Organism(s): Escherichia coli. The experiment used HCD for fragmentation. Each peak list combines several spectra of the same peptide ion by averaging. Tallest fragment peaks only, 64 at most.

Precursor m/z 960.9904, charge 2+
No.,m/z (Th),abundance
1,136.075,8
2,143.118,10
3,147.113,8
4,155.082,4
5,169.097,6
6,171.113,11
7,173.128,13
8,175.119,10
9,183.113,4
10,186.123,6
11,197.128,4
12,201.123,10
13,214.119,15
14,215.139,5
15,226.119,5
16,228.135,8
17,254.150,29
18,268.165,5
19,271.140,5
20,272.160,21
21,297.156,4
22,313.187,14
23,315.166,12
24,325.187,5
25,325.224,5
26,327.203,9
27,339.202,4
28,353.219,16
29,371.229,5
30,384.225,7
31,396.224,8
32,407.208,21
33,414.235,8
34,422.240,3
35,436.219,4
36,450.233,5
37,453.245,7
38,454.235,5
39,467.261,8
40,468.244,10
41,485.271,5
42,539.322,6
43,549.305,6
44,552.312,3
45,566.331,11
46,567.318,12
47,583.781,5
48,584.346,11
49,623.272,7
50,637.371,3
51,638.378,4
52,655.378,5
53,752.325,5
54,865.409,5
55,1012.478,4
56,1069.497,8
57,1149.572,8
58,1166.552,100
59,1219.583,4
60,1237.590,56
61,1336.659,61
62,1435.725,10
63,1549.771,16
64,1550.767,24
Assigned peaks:
y1 +R: 175.119
y3 +MT: 407.208
y6 +ETD: 752.325
y7 +I: 865.409
y8 +F: 1012.478
y9 +G: 1069.497
y10 +P: 1166.552
y10^2: 583.781
y11 +A: 1237.590
y12 +V: 1336.659
y13 +V: 1435.725
b2 +GI: 171.113
b3 +T: 272.160
b4 +V: 371.229
y11-H2O: 1219.583
b3-H2O: 254.150
b4-H2O: 353.219
b5-H2O: 468.244
b6-H2O: 567.318
a2: 143.118
internal-PG: 155.082
internal-AP: 169.097
internal-TV-CO: 173.128
internal-TV-H2O: 183.113
internal-IT-H2O: 197.128
internal-TV: 201.123
internal-IT: 215.139
internal-APG: 226.119
internal-VAP: 268.165
internal-VAPG: 325.187
Putative IDs:
#1 GITVN(+0.98)VVAPGFIETDMTR (very high)
Molecular formula: C84H137N21O28S
Monoisotopic mass: 1919.9663 Da
From protein: 3-oxoacyl-[acyl-carrier-protein] reductase FabG (fabG, P0AEK2)
Residues: 173-190
Protein's organism: Escherichia coli
Order taken from the database: G1-I2, E13-D15, M16-T17